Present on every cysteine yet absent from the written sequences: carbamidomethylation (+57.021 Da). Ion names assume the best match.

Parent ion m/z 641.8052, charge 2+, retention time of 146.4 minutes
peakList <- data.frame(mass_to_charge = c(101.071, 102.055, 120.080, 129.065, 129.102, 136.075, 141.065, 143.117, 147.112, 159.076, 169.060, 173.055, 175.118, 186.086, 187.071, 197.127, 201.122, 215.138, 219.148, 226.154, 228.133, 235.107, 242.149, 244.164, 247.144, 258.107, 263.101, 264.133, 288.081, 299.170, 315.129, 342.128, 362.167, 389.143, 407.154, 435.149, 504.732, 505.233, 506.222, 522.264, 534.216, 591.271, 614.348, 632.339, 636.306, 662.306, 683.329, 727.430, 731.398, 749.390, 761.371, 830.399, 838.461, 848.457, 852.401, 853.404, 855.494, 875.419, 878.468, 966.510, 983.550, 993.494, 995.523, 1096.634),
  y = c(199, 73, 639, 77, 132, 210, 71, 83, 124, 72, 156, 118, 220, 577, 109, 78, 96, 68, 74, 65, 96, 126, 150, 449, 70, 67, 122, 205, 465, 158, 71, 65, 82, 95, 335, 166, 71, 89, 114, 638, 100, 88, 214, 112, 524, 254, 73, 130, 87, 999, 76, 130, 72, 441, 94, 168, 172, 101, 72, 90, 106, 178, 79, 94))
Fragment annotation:
ion	m/z
y1 +R	175.12
y4 +PSY	522.26
y5 +N	636.31
y6 +L	749.39
y7 +V	848.46
y8 +F	995.52
b2 +GD	173.06
b3 +D	288.08
b4 +F	435.15
b5 +V	534.22
y4-NH3	505.23
a4	407.15
a5	506.22
int(FV-CO)	219.15
int(LN)	228.13
int(DF-CO)	235.11
int(FV)	247.14
int(DF)	263.10
int(DFV)	362.17
imm F	120.08
imm Y	136.08
Proposed peptide: GDDFVLNPSYR (confident, 99%)
Modified residues: none
Formula: C57H83N15O19
Precursor error: -2.4 ppm
Share of listed intensity explained: 50%
Backbone bonds with an ion: 7 of 10
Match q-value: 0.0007
Termini: one end was not made by the enzyme
Order not fixed by the main ion series: G1-D2, P8-Y10

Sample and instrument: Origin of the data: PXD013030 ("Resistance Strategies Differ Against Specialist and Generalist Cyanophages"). Recorded for this sample: organism: Synechococcus; treatment: cyanophage infection. The proteins underwent trypsin digestion. How were the spectra acquired? On Q Exactive, using HCD.